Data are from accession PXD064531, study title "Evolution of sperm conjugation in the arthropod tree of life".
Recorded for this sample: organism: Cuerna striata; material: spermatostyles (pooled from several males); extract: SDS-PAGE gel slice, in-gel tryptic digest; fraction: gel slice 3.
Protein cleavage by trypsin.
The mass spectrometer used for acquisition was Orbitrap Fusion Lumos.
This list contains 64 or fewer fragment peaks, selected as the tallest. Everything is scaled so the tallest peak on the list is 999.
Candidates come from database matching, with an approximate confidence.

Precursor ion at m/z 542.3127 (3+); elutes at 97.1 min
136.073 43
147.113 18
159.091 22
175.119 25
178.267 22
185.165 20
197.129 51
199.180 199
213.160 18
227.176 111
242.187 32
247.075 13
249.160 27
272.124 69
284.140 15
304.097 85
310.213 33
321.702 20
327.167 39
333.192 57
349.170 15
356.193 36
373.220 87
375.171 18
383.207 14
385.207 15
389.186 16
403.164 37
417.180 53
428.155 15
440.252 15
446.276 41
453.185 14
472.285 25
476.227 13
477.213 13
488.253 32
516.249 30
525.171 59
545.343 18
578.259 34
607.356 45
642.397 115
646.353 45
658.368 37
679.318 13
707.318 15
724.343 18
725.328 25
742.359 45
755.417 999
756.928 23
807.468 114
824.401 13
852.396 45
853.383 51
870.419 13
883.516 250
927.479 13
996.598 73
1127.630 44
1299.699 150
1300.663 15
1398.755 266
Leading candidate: ILVGDMLKPWVPTR (0.99)
Modified residues: none
Calculated mass: 1623.9171 Da
Share of listed intensity explained: 70%
Bonds covered: 10 of 13
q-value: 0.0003
Measured neutral mass: 1623.916 Da
Stretches of unproven order: G4-D5, P12-T13
Annotation: 755.417 = y6 | 1398.755 = y12 | 883.516 = y7 | 199.180 = a2 | 1299.699 = y11 | 227.176 = b2 | 373.220 = y3 | 304.097 = int GDM | 996.598 = y8 | 272.124 = int VGD | 417.180 = int GDML | 197.129 = int VP | 1127.630 = y9 | 658.368 = y5 | 403.164 = int VGDM | 356.193 = y3-NH3 | 488.253 = int DMLK | 242.187 = int LK | 175.119 = y1 | 472.285 = y4 | 159.091 = imm. W | 185.165 = int LV-CO | 213.160 = int LV | 284.140 = int PW | 385.207 = int LVGD | 383.207 = int PWV | 247.075 = int DM